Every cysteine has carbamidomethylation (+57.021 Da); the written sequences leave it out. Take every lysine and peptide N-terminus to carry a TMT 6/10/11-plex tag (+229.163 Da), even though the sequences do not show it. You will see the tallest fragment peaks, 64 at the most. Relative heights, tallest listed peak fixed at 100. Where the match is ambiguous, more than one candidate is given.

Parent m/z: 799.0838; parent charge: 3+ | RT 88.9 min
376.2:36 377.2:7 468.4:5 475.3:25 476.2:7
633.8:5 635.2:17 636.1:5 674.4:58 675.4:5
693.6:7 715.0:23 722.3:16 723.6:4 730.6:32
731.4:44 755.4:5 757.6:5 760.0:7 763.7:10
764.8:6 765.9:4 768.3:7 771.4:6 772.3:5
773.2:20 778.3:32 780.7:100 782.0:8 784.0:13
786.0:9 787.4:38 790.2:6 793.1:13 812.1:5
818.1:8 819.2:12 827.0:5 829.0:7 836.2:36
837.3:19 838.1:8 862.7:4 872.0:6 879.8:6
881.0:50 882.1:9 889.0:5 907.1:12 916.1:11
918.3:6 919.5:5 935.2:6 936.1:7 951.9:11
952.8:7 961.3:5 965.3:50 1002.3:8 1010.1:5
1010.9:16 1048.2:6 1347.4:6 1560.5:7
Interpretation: ISFSDYQNYLVNSCVK, probability 0.90
Modifications: only the fixed ones | Calculated mass: 2394.2295 Da | Mass error: +0.0 ppm | Cleavages seen: 7 of 15 | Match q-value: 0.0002 | Protein match: RAS guanyl-releasing protein 1 (Rasgrp1, Q9Z1S3) | Observed mass: 2394.230 Da | Residues the ladder does not order: I1-Y9
Annotated peaks: b_11^2 780.7, b_9^2 674.4, b_13^2 881.0, y_5 836.2, y_1 376.2, b_10^2 730.6, y_2 475.3, y_5 isotope 837.3, y_3 635.2, b_15^2 1010.9, y_4 722.3, p-18^3 793.1, b_14-18^2 951.9, y_2 isotope 476.2, y_1 isotope 377.2, b_13-18^2 872.0, b_11-18^2 771.4, y_3 isotope 636.1, y_6^2 468.4

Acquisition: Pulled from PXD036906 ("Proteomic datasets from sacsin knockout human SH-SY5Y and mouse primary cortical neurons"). The sample was sourced from Mus musculus. For digestion, trypsin was used. MS/MS fragmentation: CID. Expect fragment mass errors of up to 0.5 m/z.